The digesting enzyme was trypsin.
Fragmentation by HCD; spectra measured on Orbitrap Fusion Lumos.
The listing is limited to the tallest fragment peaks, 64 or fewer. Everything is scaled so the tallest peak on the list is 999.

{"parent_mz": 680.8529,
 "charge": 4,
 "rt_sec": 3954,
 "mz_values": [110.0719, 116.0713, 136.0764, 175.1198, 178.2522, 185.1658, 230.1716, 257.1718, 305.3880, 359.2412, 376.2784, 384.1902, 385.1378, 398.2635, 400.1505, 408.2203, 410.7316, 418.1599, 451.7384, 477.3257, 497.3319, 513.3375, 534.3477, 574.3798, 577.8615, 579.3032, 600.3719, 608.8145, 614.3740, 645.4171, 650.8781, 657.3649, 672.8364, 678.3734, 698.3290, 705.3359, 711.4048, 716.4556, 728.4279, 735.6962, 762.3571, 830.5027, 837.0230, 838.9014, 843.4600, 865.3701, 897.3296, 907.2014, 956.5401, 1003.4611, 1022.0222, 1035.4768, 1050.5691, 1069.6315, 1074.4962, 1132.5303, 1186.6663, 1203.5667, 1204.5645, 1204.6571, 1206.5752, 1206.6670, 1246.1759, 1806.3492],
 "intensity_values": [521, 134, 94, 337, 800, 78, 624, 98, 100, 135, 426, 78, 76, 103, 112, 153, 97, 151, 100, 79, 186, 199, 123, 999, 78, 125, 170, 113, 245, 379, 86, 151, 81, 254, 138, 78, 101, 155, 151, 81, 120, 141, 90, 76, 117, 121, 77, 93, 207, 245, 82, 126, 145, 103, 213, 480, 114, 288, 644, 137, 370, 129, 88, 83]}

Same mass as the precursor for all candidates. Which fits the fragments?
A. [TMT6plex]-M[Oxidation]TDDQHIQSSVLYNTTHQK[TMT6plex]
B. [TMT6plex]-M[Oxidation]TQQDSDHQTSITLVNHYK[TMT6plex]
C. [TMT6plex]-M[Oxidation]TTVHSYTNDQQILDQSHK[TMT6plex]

C, peptide [TMT6plex]-M[Oxidation]TTVHSYTNDQQILDQSHK[TMT6plex]. b and y ions matched in the spectrum: 1 for A, 1 for B and 15 for C.

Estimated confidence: near certain, 99%
Peak labels:
y_1	376.2784
y_2	513.3375
y_2^2	257.1718
y_3	600.3719
y_4	728.4279
y_5	843.4600
y_6	956.5401
y_7	1069.6315
y_15^2	1022.0222
b_3	579.3032
b_4	678.3734
b_5^2	408.2203
b_6^2	451.7384
b_10^2	698.3290
b_11^2	762.3571
y_4-NH3	711.4048
b_4-CH4SO	614.3740
imm. H	110.0719
imm. Y	136.0764
cleaved tag	230.1716